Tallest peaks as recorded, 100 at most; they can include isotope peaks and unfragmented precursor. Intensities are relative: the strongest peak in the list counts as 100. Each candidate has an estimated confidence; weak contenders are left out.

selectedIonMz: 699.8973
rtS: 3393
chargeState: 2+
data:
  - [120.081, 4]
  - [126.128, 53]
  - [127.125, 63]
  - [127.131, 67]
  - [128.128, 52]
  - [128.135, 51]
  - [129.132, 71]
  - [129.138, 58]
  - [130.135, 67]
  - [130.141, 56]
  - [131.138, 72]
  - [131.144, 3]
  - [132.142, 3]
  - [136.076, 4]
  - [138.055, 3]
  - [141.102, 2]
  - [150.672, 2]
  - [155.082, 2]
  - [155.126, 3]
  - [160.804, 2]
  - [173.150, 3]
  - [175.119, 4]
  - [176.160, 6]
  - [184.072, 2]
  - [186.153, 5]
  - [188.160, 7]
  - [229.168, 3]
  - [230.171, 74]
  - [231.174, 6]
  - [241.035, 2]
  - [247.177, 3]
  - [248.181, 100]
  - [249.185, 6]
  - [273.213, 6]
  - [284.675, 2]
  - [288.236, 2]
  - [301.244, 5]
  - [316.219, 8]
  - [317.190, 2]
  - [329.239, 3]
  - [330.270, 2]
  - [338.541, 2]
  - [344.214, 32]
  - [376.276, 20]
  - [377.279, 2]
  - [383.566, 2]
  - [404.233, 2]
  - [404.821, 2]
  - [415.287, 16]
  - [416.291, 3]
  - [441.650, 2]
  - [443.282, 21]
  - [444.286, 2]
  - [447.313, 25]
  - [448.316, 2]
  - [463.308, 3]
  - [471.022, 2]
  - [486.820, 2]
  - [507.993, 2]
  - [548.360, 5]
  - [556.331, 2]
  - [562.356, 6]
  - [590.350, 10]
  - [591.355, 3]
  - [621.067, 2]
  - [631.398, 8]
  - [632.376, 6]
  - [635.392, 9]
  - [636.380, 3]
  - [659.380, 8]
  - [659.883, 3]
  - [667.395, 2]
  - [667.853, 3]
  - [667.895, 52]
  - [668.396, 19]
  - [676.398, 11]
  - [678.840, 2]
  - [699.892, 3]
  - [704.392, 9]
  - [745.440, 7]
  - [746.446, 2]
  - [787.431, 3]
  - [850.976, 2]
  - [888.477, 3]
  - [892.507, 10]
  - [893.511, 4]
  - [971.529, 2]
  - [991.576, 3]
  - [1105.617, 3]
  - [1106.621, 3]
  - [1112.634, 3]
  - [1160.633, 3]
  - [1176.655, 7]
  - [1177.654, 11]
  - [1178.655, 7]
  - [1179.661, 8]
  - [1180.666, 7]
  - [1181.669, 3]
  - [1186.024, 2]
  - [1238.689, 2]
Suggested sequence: (tmt)-NVFNM(ox)TAK(tmt)
Conf.: 0.99
Modified residues: a TMT 6/10/11-plex tag on the N-terminus, oxidation on M5 and a TMT 6/10/11-plex tag on K8 | Elemental formula: C56[13C]8H105N13[15N]2O17S | Calculated monoisotopic mass: 1397.7743 Da | Precursor mass error: +4.1 ppm | Intensity explained: 77% | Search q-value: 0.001 | From protein: Small ribosomal subunit protein uS5m (Mrps5, Q99N87) | Location: 229-236 | Residues the ladder does not order: none
Identified fragments: 230.171 whole tag | 131.138 reporter ion | 129.132 reporter ion | 130.135 reporter ion | 127.131 reporter ion | 127.125 reporter ion | 129.138 reporter ion | 130.141 reporter ion | 126.128 reporter ion | 667.895 prec-64^2 | 128.128 reporter ion | 128.135 reporter ion | 344.214 b1 | 447.313 y2 | 443.282 b2 | 376.276 y1 | 668.396 prec-64^2 13C | 415.287 a2 | 676.398 a4 | 892.507 y6-64 | 590.350 b3 | 704.392 b4 | 631.398 y4-64 | 316.219 a1 | 745.440 y5-64 | 562.356 a3 | 231.174 whole tag 13C | 548.360 y3 | 893.511 y6-64 13C | 120.081 F immonium | 787.431 b5-64 | 591.355 b3 13C | 991.576 y7-64 | 131.144 reporter ion | 699.892 prec^2 | 132.142 reporter ion 13C | 416.291 a2 13C | 888.477 b6-64 | 377.279 y1 13C | 746.446 y5-64 13C | 444.286 b2 13C | 448.316 y2 13C

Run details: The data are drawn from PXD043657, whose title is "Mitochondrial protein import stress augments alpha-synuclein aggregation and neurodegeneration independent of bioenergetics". Organism: Mus musculus. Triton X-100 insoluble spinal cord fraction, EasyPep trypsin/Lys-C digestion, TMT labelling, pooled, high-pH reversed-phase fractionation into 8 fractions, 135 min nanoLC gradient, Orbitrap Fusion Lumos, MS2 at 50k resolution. Protein digestion was performed with trypsin. The experiment used Orbitrap Fusion Lumos as its mass spectrometer.